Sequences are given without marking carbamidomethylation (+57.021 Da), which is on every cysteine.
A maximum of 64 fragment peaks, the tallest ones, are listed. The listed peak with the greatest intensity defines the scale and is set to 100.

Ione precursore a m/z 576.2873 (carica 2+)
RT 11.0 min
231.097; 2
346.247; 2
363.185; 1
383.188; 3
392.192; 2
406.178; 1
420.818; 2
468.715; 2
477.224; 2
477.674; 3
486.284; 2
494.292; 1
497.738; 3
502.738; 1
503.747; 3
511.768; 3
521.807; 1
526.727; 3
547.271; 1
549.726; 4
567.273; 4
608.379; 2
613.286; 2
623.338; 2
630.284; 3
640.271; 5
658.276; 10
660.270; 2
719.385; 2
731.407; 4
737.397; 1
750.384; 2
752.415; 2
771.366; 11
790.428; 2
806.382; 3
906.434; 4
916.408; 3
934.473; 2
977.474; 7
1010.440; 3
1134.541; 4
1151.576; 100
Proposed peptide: EERNEIYAK, very strong, 99%
Calculated monoisotopic mass: 1150.5619 Da
Source protein: Chaperone protein ClpB (clpB, A5FED1)
Protein positions: 448-456
Neutral mass: 1150.560 Da
Identified fragments: y_4 at 494.292; y_5 at 623.338; y_6 at 737.397; y_8++ at 511.768; b_5 at 658.276; b_6 at 771.366; y_6-H2O at 719.385; b_5-H2O at 640.271; b_7-H2O at 916.408; a_2 at 231.097; a_5 at 630.284; precursor-H2O++ at 567.273; precursor at 1151.576

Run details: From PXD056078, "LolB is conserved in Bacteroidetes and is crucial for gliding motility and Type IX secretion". Sample source (organism): Flavobacterium johnsoniae. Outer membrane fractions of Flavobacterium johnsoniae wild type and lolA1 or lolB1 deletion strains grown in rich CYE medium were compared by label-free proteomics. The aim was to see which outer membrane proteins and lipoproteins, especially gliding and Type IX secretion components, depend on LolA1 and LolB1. Digestion was done with trypsin. Tandem mass spectra were obtained on timsTOF Pro.